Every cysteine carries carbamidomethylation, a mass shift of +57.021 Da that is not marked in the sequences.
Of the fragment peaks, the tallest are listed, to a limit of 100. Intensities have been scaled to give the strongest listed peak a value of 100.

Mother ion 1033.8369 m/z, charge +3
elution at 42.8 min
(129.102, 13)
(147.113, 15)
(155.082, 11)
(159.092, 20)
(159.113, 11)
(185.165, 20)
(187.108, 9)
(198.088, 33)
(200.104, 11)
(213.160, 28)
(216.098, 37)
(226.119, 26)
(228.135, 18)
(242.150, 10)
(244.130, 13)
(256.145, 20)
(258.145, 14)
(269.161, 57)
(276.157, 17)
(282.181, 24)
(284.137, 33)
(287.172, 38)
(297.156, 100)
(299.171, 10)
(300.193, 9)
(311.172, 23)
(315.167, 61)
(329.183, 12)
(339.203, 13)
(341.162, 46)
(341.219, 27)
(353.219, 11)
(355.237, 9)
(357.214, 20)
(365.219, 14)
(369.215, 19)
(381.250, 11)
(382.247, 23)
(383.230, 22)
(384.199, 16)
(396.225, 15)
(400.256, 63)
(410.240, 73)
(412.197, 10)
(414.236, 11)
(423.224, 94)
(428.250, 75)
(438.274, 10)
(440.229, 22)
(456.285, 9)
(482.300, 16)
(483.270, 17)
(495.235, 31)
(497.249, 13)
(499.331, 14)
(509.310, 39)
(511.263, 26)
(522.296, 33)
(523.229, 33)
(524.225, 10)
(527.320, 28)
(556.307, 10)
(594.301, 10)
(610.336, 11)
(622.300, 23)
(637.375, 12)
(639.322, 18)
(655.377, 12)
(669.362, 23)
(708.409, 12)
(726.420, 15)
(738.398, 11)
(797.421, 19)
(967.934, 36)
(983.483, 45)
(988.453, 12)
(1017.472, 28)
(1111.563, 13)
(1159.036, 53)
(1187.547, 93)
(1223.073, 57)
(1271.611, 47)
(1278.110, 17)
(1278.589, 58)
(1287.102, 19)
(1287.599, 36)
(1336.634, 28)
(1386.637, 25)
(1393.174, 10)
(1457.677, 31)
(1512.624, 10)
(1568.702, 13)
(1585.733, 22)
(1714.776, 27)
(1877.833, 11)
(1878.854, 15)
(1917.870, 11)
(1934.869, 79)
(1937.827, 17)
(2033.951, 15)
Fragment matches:
- y1, 147.113
- y2, 276.157
- y3, 423.224
- y4, 522.296
- y5, 669.362
- y6, 797.421
- y8, 983.483
- y10, 1271.611
- y11, 1386.637
- y12, 1457.677
- y13, 1585.733
- y14, 1714.776
- y15, 1877.833
- y16, 1934.869
- y16 2+, 967.934
- y17, 2033.951
- y17 2+, 1017.472
- y19 2+, 1159.036
- y20 2+, 1187.547
- y21 2+, 1223.073
- y22 2+, 1287.102
- y23 2+, 1336.634
- y24 2+, 1393.174
- b3, 216.098
- b4, 315.167
- b5, 428.250
- b6, 527.320
- b7, 655.377
- b8, 726.420
- y1-H2O, 129.102
- y2-H2O, 258.145
- y13-NH3, 1568.702
- y22-NH3 2+, 1278.589
- b3-H2O, 198.088
- b4-H2O, 297.156
- b5-H2O, 410.240
- b6-H2O, 509.310
- b7-H2O, 637.375
- b8-H2O, 708.409
- a4, 287.172
- a5, 400.256
- internal-GP, 155.082
- internal-SV-CO, 159.113
- internal-VL-CO, 185.165
- internal-SV, 187.108
- internal-QA, 200.104
- internal-VL, 213.160
- internal-AGP, 226.119
- internal-VQ, 228.135
- internal-GSV, 244.130
- internal-SVL-H2O, 282.181
- internal-VQA, 299.171
- internal-SVL, 300.193
- internal-GPW, 341.162
- internal-LVQ, 341.219
- internal-GSVL, 357.214
- internal-AGPW, 412.197
- internal-GPWV, 440.229
- imm W, 159.092
- y22 2+ isotope, 1287.599
Call: AGSVLVQAGPWVGYEQAN(+0.98)CKGEQFVFEK 0.99
Modifications: deamidation on N18
Chemical formula: C140H207N35O43S
Error: +2.6 ppm
Backbone bonds with an ion: 22 of 27
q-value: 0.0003
Source protein: Beta-crystallin B2 (CRYBB2, P43320)
Residues: 49-76
Observed mass: 3098.489 Da

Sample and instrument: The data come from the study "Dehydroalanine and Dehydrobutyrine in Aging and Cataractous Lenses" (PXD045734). Sample source (organism): Homo sapiens. Experimental condition: material: lens fiber cells; extract: urea-insoluble fraction. Digested with trypsin. Recorded with HCD fragmentation (instrument: Q Exactive).